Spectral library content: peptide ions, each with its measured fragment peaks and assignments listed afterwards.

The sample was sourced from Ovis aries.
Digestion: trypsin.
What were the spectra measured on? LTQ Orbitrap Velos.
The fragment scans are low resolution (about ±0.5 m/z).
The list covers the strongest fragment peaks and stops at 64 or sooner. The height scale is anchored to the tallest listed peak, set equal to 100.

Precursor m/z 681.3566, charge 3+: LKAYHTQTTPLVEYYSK
211.20	4.8
242.21	9.4 (b2)
310.18	4.4
379.28	4.7 (y3-H2O)
397.19	6.7 (y3)
439.34	4.7
463.52	4.6
469.44	4.5
472.24	4.9
491.00	4.3
492.08	5.1
499.13	5.4
500.03	37.6 (y8++)
501.08	5.4
505.12	8.0
509.18	5.9
514.02	14.9 (b9-H2O++)
522.98	20.6 (b9++)
528.31	4.5
536.38	5.4
552.28	4.6
553.35	6.7
560.35	14.7 (y4)
582.48	8.0
583.50	5.5
594.55	4.7
601.50	5.0
613.46	14.2 (b5)
614.47	5.6 (b5 13C)
618.33	4.6
619.19	4.5
637.52	4.8
644.76	4.3
646.54	4.4
648.61	5.3
653.55	5.1
689.37	13.8 (y5)
690.42	5.5 (y5 13C)
727.55	4.9
732.77	5.2
757.89	4.6
784.34	6.4
785.46	5.0
788.50	35.5 (y6)
789.60	18.3 (y6 13C)
842.61	6.1 (b7)
879.32	4.4
898.45	4.5
899.70	5.0
901.37	48.0 (y15++ or y7)
902.32	13.4
903.60	5.9
904.92	5.0
937.64	5.4
943.60	4.9 (b8)
998.64	100.0 (y8)
999.68	45.0 (y8 13C)
1000.68	10.7
1026.66	9.1 (b9-H2O)
1027.72	6.7 (b9-H2O 13C)
1044.70	23.1 (b9)
1045.69	17.7 (b9 13C)
1099.69	5.1 (y9)
1200.80	7.1 (y10)
Match confidence: 0.99

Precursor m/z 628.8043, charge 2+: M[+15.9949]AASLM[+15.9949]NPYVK
191.10	15.5 (a2)
218.98	39.0 (b2)
226.08	11.3
247.25	9.8
262.16	10.3 (a3)
264.19	12.1
288.20	12.1
290.12	18.9 (b3)
401.08	8.5
408.39	8.7
409.33	9.6 (y3)
472.21	11.9
483.67	14.7
490.35	10.7 (b5)
500.32	9.5
506.43	36.7 (y4)
507.52	8.5 (y4 13C)
513.73	8.5
515.55	14.7
543.20	9.5
548.19	8.9
571.43	9.3
573.46	8.5
583.51	16.8
584.58	15.7
586.47	16.4
588.05	14.7
592.12	11.4
593.17	11.1
596.66	18.1
597.49	11.4
601.34	13.4
602.41	9.2
640.50	24.2
641.54	19.7
650.48	8.4
669.00	12.1
670.35	11.3
673.30	9.4
718.43	9.0
733.66	12.7
751.38	11.6 (b7)
752.45	9.8
753.81	8.6
767.47	41.3 (y6)
768.60	11.4 (y6 13C)
799.86	8.7
827.60	8.6
830.74	13.7
831.66	14.7
832.66	13.7
833.76	8.8
842.83	9.5
880.63	19.7 (y7)
881.65	14.6
949.61	12.7 (y8-H2O)
965.74	16.5
966.54	9.7
967.61	100.0 (y8)
968.64	24.4 (y8 13C)
1038.56	27.3 (y9)
1039.59	16.7 (y9 13C)
1110.61	29.7 (b10)
1111.69	14.8 (b10 13C)
Match confidence: 0.99